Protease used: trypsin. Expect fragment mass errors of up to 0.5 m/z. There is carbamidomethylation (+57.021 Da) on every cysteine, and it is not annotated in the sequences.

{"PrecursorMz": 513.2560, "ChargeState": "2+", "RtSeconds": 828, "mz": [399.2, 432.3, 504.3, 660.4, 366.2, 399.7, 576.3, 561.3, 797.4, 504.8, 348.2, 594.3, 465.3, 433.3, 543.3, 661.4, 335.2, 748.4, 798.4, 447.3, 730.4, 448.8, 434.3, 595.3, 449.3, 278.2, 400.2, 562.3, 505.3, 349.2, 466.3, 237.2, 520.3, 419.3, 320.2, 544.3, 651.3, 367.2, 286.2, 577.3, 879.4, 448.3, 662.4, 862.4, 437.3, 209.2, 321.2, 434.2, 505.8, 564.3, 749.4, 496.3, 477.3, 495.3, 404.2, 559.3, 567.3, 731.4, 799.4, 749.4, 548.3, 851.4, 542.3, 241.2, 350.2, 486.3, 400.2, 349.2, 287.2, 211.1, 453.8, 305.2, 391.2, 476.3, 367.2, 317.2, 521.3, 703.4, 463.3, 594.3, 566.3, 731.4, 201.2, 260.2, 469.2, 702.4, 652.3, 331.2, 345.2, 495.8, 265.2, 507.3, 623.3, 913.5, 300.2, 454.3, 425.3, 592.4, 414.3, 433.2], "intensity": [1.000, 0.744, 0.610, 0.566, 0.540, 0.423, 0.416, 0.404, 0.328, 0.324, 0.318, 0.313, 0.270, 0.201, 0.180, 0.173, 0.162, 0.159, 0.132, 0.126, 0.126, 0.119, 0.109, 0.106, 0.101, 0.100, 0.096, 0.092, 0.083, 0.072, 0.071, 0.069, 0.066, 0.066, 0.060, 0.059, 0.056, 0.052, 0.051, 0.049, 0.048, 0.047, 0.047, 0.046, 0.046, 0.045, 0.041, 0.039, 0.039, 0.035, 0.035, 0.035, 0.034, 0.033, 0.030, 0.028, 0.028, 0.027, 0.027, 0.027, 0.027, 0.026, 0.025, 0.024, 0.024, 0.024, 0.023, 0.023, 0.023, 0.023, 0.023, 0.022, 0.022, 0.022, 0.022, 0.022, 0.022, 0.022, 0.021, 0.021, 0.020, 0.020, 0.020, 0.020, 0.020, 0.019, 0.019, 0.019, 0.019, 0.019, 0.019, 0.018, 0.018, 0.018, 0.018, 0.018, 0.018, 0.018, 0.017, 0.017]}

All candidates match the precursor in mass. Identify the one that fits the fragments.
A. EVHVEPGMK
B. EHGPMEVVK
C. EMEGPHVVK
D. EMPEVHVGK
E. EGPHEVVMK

A

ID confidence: very high, 99%
Peak identities:
y2 278.2
y3 335.2
y4 432.3
y5 561.3
y6 660.4
y7 797.4
y7++ 399.2
y8++ 448.8
b3 366.2
b4 465.3
b5 594.3
b7 748.4
y3-H2O 317.2
y5-H2O 543.3
b2-H2O 211.1
b3-H2O 348.2
b4-H2O 447.3
b5-H2O 576.3
b7-H2O 730.4
a4 437.3
a5 566.3
a8 851.4
prec-H2O++ 504.3
b3 iso1 367.2
y4 iso1 433.2
b4-H2O iso1 448.3
b4 iso1 466.3
y5 iso1 562.3
b5-H2O iso1 577.3
b5 iso1 595.3
y6 iso1 661.4
b7-H2O iso1 731.4
b7 iso1 749.4
y7 iso1 798.4